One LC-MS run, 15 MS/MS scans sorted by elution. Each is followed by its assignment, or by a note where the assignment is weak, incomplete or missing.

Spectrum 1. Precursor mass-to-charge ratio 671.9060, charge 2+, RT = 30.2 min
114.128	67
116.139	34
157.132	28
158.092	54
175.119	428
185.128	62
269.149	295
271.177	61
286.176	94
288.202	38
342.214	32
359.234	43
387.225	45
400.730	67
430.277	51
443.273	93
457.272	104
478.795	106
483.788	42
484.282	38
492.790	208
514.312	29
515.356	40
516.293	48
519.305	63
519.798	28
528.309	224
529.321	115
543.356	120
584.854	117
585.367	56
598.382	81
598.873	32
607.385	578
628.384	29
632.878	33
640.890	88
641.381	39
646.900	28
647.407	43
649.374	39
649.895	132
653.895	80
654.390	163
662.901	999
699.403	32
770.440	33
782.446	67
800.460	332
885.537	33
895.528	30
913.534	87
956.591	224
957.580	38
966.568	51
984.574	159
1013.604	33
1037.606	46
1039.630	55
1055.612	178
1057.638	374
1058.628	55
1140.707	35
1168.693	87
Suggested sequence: EK(+28.03)TK(+28.03)EQLAALR - fairly high, 90%
Molecular formula: C59H107N17O18 | Monoisotopic mass: 1341.7980 Da | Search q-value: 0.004 | Source protein: ATPase inhibitor, mitochondrial (Atp5if1, O35143) | Protein positions: 61-71 | Measured neutral mass: 1341.797 Da
Peak annotations:
175.12 y1
288.20 y2
430.28 y4
956.59 y8
478.80 y8 2+
1057.64 y9
529.32 y9 2+
607.39 y10 2+
286.18 b2
387.23 b3
543.36 b4
800.46 b6
400.73 b6 2+
913.53 b7
457.27 b7 2+
984.57 b8
492.79 b8 2+
1055.61 b9
528.31 b9 2+
1168.69 b10
584.85 b10 2+
158.09 y1-NH3
271.18 y2-NH3
342.21 y3-NH3
1039.63 y9-H2O
598.38 y10-H2O 2+
598.87 y10-NH3 2+
269.15 b2-NH3
654.39 b5-H2O
782.45 b6-H2O
895.53 b7-H2O
966.57 b8-H2O
483.79 b8-H2O 2+
484.28 b8-NH3 2+
1037.61 b9-H2O
519.31 b9-H2O 2+
519.80 b9-NH3 2+
515.36 a4
885.54 a7
1140.71 a10
662.90 p-H2O 2+
157.13 internal LA-CO
185.13 internal LA

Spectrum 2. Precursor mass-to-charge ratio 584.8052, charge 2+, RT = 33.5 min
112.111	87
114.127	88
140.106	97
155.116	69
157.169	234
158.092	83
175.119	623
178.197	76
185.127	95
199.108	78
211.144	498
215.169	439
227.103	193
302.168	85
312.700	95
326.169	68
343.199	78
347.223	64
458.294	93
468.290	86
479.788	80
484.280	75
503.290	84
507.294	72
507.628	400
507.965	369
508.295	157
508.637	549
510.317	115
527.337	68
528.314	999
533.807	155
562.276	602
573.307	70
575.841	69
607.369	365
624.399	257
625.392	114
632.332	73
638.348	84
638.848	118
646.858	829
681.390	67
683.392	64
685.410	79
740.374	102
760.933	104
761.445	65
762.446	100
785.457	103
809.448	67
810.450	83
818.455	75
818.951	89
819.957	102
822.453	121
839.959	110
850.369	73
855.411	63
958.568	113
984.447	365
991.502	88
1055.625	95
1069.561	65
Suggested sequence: (+28.03)-K(+28.03)EDMTYAVR - low, 40%; alternatively another sequence or form - low, 60%
Measured neutral mass: 1167.596 Da
Peak annotations:
175.12 y1
508.30 y4
740.37 y6
855.41 y7
984.45 y8
158.09 y1-NH3
157.17 a1

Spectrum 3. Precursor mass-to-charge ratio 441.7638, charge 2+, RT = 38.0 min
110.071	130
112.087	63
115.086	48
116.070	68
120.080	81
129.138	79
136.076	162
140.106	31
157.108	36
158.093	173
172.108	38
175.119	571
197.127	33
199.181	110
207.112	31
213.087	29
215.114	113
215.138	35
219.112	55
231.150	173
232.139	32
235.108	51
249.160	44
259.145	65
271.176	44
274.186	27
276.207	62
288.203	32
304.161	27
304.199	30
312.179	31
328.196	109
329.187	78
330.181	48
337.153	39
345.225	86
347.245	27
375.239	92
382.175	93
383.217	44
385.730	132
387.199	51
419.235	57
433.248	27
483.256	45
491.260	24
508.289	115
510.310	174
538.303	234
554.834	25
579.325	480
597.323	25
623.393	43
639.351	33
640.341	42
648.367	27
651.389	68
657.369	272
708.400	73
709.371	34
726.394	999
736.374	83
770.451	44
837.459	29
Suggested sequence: (+28.03)-KFAYLGR - medium, 80%; alternatively K(+28.03)FAYLGR - very low, 5%
The peaks do not settle the modification site.
Measured neutral mass: 881.513 Da
Peak annotations (best match):
175.12 y1
232.14 y2
345.23 y3
508.29 y4
579.33 y5
726.39 y6
304.20 b2
375.24 b3
538.30 b4
651.39 b5
157.11 y1-H2O
158.09 y1-NH3
215.11 y2-NH3
328.20 y3-NH3
491.26 y4-NH3
709.37 y6-NH3
129.14 a1
276.21 a2
347.25 a3
510.31 a4
623.39 a5
433.25 p-NH3 2+
207.11 internal AY-CO
219.11 internal FA
235.11 internal AY
382.18 internal FAY
112.09 imm R-NH3
120.08 imm F
136.08 imm Y

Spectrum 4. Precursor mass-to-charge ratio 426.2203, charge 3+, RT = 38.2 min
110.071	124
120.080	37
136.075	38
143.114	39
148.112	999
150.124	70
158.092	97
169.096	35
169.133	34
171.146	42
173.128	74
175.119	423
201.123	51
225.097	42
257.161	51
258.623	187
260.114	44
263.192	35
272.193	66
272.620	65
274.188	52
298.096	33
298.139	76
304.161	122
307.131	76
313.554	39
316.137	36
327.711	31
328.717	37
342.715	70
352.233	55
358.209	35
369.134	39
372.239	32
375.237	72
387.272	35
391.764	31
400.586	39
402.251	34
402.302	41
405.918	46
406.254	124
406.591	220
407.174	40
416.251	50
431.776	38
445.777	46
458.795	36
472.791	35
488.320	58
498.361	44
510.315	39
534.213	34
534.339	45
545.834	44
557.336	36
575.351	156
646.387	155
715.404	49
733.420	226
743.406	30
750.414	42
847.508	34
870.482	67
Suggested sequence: (+28.03)-FAC(+57.02)HSASLTVR - fairly high, 90%
Molecular formula: C55H89N17O16S | Monoisotopic mass: 1275.6394 Da | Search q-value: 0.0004 | Source protein: Non-POU domain-containing octamer-binding protein (Nono, Q99K48) | Protein positions: 145-155 | Measured neutral mass: 1275.639 Da
Peak annotations:
175.12 y1
274.19 y2
375.24 y3
488.32 y4
575.35 y5
646.39 y6
733.42 y7
870.48 y8
407.17 b3
272.62 b4 2+
316.14 b5 2+
158.09 y1-NH3
257.16 y2-NH3
358.21 y3-NH3
557.34 y5-H2O
715.40 y7-H2O
307.13 b5-H2O 2+
148.11 a1
173.13 internal SL-CO
201.12 internal SL
225.10 internal HS
298.10 internal C(+57.02)H
369.13 internal AC(+57.02)H
110.07 imm H
120.08 imm F

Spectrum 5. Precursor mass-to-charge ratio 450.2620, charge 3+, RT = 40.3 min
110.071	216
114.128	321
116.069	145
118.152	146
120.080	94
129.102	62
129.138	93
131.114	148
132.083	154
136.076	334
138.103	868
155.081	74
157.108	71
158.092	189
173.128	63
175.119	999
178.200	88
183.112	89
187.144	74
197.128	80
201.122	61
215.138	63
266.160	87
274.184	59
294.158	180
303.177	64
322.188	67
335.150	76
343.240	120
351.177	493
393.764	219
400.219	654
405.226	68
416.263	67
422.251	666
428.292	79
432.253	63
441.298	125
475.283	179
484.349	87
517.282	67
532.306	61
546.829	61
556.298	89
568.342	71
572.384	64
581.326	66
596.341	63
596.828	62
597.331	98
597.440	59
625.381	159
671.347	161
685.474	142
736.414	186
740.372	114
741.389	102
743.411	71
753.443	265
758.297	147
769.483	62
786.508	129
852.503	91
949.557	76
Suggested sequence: K(+28.03)ENPVQFK(+28.03)FR - medium, 65%; alternatively (+28.03)-KENPVQFK(+28.03)FR - very low, 25%
The peaks do not settle the modification site.
Source protein: Ezrin (Ezr, P26040) | Protein positions: 72-81 | Measured neutral mass: 1347.764 Da
Peak annotations (best match):
175.12 y1
322.19 y2
625.38 y4
753.44 y5
852.50 y6
949.56 y7
475.28 y7 2+
532.31 y8 2+
596.83 y9 2+
400.22 b3
596.34 b5
157.11 y1-H2O
158.09 y1-NH3
736.41 y5-NH3
129.14 a1
568.34 a5
120.08 imm F

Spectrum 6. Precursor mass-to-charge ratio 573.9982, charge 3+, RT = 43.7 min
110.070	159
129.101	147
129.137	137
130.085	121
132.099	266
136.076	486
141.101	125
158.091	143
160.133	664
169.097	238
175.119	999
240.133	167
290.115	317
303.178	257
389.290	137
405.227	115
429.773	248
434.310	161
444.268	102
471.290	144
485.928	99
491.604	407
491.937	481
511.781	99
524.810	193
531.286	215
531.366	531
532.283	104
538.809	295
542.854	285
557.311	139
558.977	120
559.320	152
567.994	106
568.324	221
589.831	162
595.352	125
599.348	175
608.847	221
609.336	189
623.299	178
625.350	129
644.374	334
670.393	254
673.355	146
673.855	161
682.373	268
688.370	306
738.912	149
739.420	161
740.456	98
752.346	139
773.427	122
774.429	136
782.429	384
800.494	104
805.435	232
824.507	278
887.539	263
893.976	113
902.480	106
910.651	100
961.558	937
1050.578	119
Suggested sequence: K(+28.03)SLNAGAYSK(+28.03)LVQER - fairly high, 85%; alternatively another sequence or form - very low, 15%
Molecular formula: C76H130N22O23 | Monoisotopic mass: 1718.9679 Da | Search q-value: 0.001 | Source protein: Palmitoyl-protein thioesterase 1 (Ppt1, O88531) | Protein positions: 165-179 | Measured neutral mass: 1718.973 Da
Peak annotations:
175.12 y1
531.29 y4
644.37 y5
800.49 y6
887.54 y7
444.27 y7 2+
1050.58 y8
589.83 y10 2+
625.35 y11 2+
682.37 y12 2+
738.91 y13 2+
782.43 y14 2+
471.29 b4
599.35 b6
670.39 b7
538.81 b10 2+
595.35 b11 2+
773.43 b14 2+
158.09 y1-NH3
673.36 y12-H2O 2+
673.86 y12-NH3 2+
902.48 b9-H2O
129.14 a1
567.99 p-H2O 3+
568.32 p-NH3 3+
136.08 imm Y
739.42 y13 2+ iso1

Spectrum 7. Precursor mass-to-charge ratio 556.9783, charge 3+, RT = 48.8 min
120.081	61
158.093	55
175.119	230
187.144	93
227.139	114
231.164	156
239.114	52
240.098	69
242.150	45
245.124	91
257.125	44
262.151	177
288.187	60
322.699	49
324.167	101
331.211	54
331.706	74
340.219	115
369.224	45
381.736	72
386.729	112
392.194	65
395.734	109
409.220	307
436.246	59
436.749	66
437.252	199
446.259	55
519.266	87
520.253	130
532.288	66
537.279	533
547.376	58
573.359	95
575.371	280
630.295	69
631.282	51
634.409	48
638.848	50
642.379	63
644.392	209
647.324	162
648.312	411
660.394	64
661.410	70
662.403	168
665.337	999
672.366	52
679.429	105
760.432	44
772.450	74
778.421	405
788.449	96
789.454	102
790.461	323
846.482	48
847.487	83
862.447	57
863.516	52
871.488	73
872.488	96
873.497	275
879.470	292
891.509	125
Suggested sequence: QQLERQIQELRAR via the M+1 peak - very low, 20%; alternatively QQLERQ(+0.98)IQELRAR - very low, 15%; alternatively another sequence or form - medium, 65%
Deamidation and a 13C precursor both add about 1 Da.
Measured neutral mass: 1667.913 Da (M+1 peak)
Peak annotations (best match):
175.12 y1
644.39 y5
322.70 y5 2+
772.45 y6
386.73 y6 2+
257.13 b2
158.09 y1-NH3
239.11 b2-H2O
240.10 b2-NH3
879.47 b7-NH3

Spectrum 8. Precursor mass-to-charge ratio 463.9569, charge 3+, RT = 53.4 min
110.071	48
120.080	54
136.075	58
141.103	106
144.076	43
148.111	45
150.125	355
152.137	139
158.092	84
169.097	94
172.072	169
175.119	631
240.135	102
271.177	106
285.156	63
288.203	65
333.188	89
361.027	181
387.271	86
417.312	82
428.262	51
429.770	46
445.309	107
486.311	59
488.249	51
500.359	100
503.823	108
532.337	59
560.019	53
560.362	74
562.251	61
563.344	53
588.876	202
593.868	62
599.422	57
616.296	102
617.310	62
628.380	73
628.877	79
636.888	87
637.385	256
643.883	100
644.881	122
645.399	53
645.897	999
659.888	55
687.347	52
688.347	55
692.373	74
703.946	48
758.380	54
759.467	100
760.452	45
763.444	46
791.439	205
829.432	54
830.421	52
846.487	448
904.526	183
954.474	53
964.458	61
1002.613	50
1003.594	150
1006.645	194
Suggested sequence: no confident match
Measured neutral mass: 1388.849 Da

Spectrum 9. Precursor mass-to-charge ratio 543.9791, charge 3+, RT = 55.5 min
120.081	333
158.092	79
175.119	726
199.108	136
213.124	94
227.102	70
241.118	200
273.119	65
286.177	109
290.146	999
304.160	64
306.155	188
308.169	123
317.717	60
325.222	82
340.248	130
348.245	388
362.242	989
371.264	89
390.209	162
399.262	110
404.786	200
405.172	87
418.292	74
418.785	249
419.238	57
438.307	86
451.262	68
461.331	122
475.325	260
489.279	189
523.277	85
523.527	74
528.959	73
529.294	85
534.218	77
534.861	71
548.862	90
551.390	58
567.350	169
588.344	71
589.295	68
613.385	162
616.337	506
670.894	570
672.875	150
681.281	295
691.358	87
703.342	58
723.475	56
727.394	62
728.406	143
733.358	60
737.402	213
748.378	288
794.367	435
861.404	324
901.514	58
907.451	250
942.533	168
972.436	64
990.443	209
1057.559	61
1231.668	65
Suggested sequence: (+28.03)-KEIPAK(+28.03)IIFEDDR - fairly high, 90%
Molecular formula: C75H124N18O22 | Monoisotopic mass: 1628.9138 Da | Source protein: Adenosine 5'-monophosphoramidase HINT1 (Hint1, P70349) | Protein positions: 25-37 | Measured neutral mass: 1628.915 Da
Peak annotations:
175.12 y1
290.15 y2
405.17 y3
534.22 y4
681.28 y5
794.37 y6
907.45 y7
1231.67 y10
616.34 y10 2+
672.88 y11 2+
737.40 y12 2+
286.18 b2
399.26 b3
567.35 b5
723.48 b6
362.24 b6 2+
418.79 b7 2+
475.33 b8 2+
548.86 b9 2+
613.39 b10 2+
670.89 b11 2+
728.41 b12 2+
158.09 y1-NH3
273.12 y2-NH3
371.26 a3
325.22 internal PAK(+28.03)
438.31 internal IPAK(+28.03)
551.39 internal PAK(+28.03)II
120.08 imm F

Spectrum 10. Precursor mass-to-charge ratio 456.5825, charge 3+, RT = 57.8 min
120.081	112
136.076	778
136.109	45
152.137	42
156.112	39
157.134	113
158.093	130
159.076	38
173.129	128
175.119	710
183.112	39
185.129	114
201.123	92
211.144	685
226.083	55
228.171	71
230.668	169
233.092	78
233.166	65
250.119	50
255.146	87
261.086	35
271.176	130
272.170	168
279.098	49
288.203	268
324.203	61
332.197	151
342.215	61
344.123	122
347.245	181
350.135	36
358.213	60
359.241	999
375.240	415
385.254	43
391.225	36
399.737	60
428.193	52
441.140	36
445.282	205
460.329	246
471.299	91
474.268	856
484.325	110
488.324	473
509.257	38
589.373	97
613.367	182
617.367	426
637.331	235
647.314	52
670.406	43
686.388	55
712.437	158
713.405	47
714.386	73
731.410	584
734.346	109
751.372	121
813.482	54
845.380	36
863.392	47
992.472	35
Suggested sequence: AK(+28.03)FLENYDAIR - fairly high, 85%; alternatively another sequence or form - very low, 15%
Molecular formula: C63H98N16O18 | Monoisotopic mass: 1366.7245 Da | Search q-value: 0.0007 | Source protein: Ubiquitin carboxyl-terminal hydrolase isozyme L3 (Uchl3, Q9JKB1) | Protein positions: 135-145 | Measured neutral mass: 1366.726 Da
Peak annotations:
175.12 y1
288.20 y2
359.24 y3
474.27 y4
637.33 y5
751.37 y6
228.17 b2
375.24 b3
488.32 b4
617.37 b5
731.41 b6
158.09 y1-NH3
271.18 y2-NH3
342.22 y3-NH3
734.35 y6-NH3
863.39 y7-NH3
211.14 b2-NH3
358.21 b3-NH3
471.30 b4-NH3
713.41 b6-H2O
714.39 b6-NH3
992.47 b8-NH3
347.25 a3
460.33 a4
589.37 a5
157.13 internal AI-CO
185.13 internal AI
279.10 internal YD
350.14 internal YDA
120.08 imm F
136.08 imm Y

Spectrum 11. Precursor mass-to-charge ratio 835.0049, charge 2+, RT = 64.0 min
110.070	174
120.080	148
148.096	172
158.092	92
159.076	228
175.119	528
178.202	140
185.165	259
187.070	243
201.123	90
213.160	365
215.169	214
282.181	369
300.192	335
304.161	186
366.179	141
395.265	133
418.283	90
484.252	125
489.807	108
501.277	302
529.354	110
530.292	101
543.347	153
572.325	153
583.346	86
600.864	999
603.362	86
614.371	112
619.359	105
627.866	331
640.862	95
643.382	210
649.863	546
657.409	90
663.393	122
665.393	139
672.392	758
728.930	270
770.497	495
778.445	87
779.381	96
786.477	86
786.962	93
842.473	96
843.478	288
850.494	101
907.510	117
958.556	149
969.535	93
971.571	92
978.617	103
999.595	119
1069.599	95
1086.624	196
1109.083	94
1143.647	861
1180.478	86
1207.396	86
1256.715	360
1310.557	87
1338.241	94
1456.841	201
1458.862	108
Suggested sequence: LVSLIGSK(+28.03)TQIPTQR - fairly high, 90%
Molecular formula: C74H133N21O22 | Monoisotopic mass: 1667.9934 Da | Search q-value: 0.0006 | Source protein: Proteasome subunit alpha type-1 (Psma1, Q9R1P4) | Protein positions: 108-122 | Measured neutral mass: 1667.995 Da
Peak annotations:
175.12 y1
501.28 y4
614.37 y5
843.48 y7
999.60 y8
1086.62 y9
1143.65 y10
572.33 y10 2+
1256.72 y11
1456.84 y13
728.93 y13 2+
213.16 b2
300.19 b3
158.09 y1-NH3
484.25 y4-NH3
1069.60 y9-NH3
282.18 b3-H2O
395.27 b4-H2O
185.17 a2

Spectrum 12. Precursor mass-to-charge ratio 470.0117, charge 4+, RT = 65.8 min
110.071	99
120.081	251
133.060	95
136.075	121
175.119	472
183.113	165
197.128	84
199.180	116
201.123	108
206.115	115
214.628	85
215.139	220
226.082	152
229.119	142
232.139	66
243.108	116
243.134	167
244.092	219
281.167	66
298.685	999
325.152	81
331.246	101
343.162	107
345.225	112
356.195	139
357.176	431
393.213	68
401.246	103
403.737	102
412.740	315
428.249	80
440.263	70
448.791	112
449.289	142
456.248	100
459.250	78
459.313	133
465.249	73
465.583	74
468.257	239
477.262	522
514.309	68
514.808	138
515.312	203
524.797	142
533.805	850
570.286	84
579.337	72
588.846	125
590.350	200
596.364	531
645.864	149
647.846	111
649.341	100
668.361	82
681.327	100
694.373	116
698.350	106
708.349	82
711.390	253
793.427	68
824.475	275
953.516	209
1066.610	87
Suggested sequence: IDQVNQLLELDHQK(+28.03)R - fairly high, 90%
Molecular formula: C81H137N25O26 | Monoisotopic mass: 1876.0167 Da | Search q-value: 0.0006 | Source protein: COP9 signalosome complex subunit 2 (Cops2, P61202) | Protein positions: 402-416 | Measured neutral mass: 1876.018 Da
Peak annotations:
175.12 y1
331.25 y2
596.36 y4
298.69 y4 2+
711.39 y5
824.48 y6
412.74 y6 2+
953.52 y7
477.26 y7 2+
1066.61 y8
533.81 y8 2+
590.35 y9 2+
229.12 b2
357.18 b3
456.25 b4
570.29 b5
698.35 b6
579.34 y4-NH3
403.74 y6-H2O 2+
468.26 y7-H2O 2+
524.80 y8-H2O 2+
645.86 y10-NH3 2+
681.33 b6-NH3
793.43 b7-H2O
201.12 a2
428.25 a4
215.14 internal LE-CO
243.11 internal NQ
243.13 internal LE
244.09 internal DQ
343.16 internal DQV
356.20 internal NQL
110.07 imm H

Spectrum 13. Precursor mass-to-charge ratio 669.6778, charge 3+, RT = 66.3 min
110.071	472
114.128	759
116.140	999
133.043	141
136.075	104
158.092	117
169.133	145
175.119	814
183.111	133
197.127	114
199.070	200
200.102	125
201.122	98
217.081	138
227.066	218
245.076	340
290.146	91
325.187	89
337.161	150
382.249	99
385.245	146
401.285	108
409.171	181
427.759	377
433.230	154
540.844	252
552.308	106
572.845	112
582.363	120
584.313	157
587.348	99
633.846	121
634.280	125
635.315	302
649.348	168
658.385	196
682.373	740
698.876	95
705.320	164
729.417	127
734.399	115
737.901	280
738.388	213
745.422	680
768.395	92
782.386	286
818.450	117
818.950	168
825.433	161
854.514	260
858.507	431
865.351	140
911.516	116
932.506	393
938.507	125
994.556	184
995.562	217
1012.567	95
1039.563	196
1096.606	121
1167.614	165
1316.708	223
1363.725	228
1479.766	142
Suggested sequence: EDLSAQPVQTK(+28.03)FPAYER - fairly high, 90%
Molecular formula: C90H139N23O29 | Monoisotopic mass: 2006.0109 Da | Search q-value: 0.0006 | Source protein: Tight junction protein 1 (Tjp1, P39447) | Protein positions: 619-635 | Measured neutral mass: 2006.012 Da
Peak annotations:
175.12 y1
635.32 y5
782.39 y6
938.51 y7
1039.56 y8
1167.61 y9
584.31 y9 2+
633.85 y10 2+
1363.73 y11
682.37 y11 2+
825.43 y14 2+
245.08 b2
158.09 y1-NH3
227.07 b2-H2O
217.08 a2
325.19 internal QPV
582.36 internal PVQTK(+28.03)
136.08 imm Y

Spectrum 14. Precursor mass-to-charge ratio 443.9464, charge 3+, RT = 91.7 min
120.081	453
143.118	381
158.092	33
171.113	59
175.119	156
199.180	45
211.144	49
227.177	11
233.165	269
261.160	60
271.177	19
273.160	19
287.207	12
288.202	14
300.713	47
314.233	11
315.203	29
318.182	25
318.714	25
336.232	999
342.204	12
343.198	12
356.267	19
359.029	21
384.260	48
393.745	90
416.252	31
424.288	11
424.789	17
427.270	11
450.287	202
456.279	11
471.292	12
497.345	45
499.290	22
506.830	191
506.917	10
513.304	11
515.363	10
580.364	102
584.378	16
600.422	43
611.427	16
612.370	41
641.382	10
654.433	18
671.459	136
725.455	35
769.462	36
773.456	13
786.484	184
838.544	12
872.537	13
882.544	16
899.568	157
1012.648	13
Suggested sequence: GLFIIDAK(+28.03)GVLR - fairly high, 90%
Molecular formula: C63H108N16O15 | Monoisotopic mass: 1328.8180 Da | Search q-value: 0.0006 | Source protein: Peroxiredoxin-2 (Prdx2, Q61171) | Protein positions: 128-139 | Measured neutral mass: 1328.817 Da
Peak annotations:
175.12 y1
288.20 y2
600.42 y5
300.71 y5 2+
671.46 y6
336.23 y6 2+
786.48 y7
393.75 y7 2+
899.57 y8
450.29 y8 2+
1012.65 y9
506.83 y9 2+
580.36 y10 2+
171.11 b2
318.18 b3
158.09 y1-NH3
271.18 y2-NH3
427.27 y4-NH3
654.43 y6-NH3
769.46 y7-NH3
882.54 y8-NH3
513.30 b10-NH3 2+
143.12 a2
199.18 internal II-CO
227.18 internal II
233.17 internal LF-CO
261.16 internal LF
342.20 internal IID
343.20 internal DAK(+28.03)
384.26 internal AK(+28.03)GV
456.28 internal IDAK(+28.03)
120.08 imm F

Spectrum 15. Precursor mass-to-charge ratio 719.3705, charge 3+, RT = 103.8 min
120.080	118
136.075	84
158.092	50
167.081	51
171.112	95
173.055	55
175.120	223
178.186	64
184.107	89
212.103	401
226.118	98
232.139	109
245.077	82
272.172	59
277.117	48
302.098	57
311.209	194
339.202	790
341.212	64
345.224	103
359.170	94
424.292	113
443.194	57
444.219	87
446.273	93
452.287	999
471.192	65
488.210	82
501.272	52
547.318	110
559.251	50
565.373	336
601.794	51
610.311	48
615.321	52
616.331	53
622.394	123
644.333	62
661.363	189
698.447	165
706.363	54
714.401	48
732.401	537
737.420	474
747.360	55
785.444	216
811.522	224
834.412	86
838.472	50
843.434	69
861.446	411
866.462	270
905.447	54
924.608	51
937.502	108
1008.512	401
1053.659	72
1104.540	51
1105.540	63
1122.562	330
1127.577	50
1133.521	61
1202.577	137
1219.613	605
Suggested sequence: unassigned
Measured neutral mass: 2155.090 Da

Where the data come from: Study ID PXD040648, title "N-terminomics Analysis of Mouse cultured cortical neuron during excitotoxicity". The sample is from Mus musculus. The sample: strain: C57BL/6; material: primary cortical neurons (embryonic, 7 days in vitro); medium: neurobasal medium with B27; extract: N-terminal peptide enrichment (TAILS); fraction: fraction 2. Digestion enzyme: trypsin. Tandem mass spectra were obtained on LTQ Orbitrap by means of HCD fragmentation.